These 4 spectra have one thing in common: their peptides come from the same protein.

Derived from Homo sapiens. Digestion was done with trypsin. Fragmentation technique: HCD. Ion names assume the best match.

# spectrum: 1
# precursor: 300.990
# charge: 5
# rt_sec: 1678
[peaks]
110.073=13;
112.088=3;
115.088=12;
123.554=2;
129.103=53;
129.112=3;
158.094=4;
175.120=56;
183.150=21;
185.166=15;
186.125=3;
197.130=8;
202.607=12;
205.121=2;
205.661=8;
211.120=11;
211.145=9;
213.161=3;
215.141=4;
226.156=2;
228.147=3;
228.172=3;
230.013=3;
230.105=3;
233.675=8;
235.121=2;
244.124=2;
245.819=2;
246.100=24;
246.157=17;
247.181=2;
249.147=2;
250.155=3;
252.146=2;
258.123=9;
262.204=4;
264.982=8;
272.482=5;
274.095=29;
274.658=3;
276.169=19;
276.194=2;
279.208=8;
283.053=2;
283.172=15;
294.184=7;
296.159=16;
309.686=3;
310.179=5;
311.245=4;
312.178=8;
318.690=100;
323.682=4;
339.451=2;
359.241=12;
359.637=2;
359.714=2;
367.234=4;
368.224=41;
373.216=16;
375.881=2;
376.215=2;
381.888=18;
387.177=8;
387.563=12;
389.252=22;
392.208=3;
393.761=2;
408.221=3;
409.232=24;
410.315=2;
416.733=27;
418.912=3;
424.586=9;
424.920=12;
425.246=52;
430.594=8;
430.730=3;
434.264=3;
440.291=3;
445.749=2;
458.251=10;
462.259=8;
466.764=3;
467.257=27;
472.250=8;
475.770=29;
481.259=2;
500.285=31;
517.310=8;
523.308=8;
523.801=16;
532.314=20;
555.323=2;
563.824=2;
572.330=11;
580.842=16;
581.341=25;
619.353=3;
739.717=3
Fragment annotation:
175.120  y1
312.178  y2
409.232  y3
205.121  y3++
283.172  y4++
318.690  y5++
368.224  y6++
245.819  y6+++
425.246  y7++
475.770  y8++
532.314  y9++
580.842  y10++
387.563  y10+++
213.161  b2
158.094  y1-NH3
392.208  y3-NH3
274.658  y4-NH3++
310.179  y5-NH3++
359.714  y6-NH3++
416.733  y7-NH3++
466.764  y8-H2O++
467.257  y8-NH3++
523.308  y9-H2O++
523.801  y9-NH3++
572.330  y10-NH3++
211.145  b4-NH3++
185.166  a2
197.130  int. LT-H2O
215.141  int. LT
226.156  int. KP
228.147  int. AR
228.172  int. VK
235.121  int. PH
440.291  int. KPLT
462.259  int. ARPH
110.073  immonium H
112.088  immonium R-NH3
What it could be:
#1 LVKPLTNVARPHR | very strong, 99%

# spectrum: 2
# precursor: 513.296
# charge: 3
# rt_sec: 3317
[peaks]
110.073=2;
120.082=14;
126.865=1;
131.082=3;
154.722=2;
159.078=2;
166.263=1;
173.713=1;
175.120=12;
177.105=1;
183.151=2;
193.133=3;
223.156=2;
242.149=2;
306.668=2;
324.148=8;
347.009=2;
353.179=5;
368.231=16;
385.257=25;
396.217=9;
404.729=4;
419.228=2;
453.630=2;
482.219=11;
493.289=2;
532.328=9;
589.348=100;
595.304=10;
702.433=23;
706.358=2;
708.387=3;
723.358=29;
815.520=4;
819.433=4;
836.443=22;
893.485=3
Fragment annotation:
175.120  y1
385.257  y3
193.133  y3++
532.328  y4
589.348  y5
702.433  y6
815.520  y7
159.078  b2
482.219  b4
595.304  b5
723.358  b6
836.443  b7
368.231  y3-NH3
353.179  b6-H2O++
131.082  a2
242.149  int. IQ
324.148  int. WH
110.073  immonium H
120.082  immonium F
What it could be:
#1 GTWHIQILGFPLR | very strong, 99%

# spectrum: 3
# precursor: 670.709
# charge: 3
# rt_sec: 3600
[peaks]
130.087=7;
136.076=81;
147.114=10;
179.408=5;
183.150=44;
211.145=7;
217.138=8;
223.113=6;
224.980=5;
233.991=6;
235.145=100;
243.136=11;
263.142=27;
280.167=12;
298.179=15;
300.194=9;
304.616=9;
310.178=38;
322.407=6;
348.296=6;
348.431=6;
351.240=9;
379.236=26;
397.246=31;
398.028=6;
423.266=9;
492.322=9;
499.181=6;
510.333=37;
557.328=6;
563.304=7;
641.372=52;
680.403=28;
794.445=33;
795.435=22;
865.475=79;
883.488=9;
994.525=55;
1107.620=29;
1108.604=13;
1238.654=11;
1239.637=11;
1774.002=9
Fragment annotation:
147.114  y1
310.178  y2
423.266  y3
680.403  y6
794.445  y7
865.475  y8
994.525  y9
1107.620  y10
1238.654  y11
263.142  b2
130.087  y1-NH3
641.372  b6-H2O
235.145  a2
183.150  int. PI-CO
211.145  int. PI
243.136  int. IE
280.167  int. PIS-H2O
298.179  int. PIS
300.194  int. ISV
397.246  int. VPIS
510.333  int. PISVL
136.076  immonium Y
What it could be:
#1 YVPISVLMIEANGSILYK | very strong, 99%

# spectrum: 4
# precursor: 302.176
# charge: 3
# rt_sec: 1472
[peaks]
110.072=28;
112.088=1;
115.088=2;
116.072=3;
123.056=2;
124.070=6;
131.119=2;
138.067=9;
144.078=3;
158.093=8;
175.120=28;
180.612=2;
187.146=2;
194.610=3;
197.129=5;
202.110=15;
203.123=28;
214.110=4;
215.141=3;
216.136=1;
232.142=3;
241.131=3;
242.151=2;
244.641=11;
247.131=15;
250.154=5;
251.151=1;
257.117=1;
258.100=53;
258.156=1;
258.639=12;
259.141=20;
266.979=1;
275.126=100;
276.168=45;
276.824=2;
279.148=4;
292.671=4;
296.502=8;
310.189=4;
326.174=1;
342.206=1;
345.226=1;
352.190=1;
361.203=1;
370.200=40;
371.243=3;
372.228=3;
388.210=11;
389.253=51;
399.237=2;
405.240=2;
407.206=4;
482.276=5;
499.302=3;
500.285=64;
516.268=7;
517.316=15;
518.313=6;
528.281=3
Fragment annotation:
175.120  y1
276.168  y2
389.253  y3
517.316  y4
275.126  b2
138.067  b2++
388.210  b3
194.610  b3++
516.268  b4
258.639  b4++
158.093  y1-NH3
258.156  y2-H2O
259.141  y2-NH3
371.243  y3-H2O
372.228  y3-NH3
499.302  y4-H2O
500.285  y4-NH3
250.154  y4-H2O++
257.117  b2-H2O
370.200  b3-H2O
247.131  a2
296.502  prec-NH3+++
187.146  int. LT-CO
197.129  int. LT-H2O
215.141  int. LT
242.151  int. LQ
251.151  int. HL
110.072  immonium H
112.088  immonium R-NH3
What it could be:
#1 HHLQLTR | very strong, 98%

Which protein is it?
Bone morphogenetic protein 15 (BMP15, O95972).

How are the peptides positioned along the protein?
LVKPLTNVARPHR (97-109), GTWHIQILGFPLR (110-122), HHLQLTR (139-145), YVPISVLMIEANGSILYK (362-379).

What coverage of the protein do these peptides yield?
The sequence coverage is 51 of 392 residues, equal to 13%.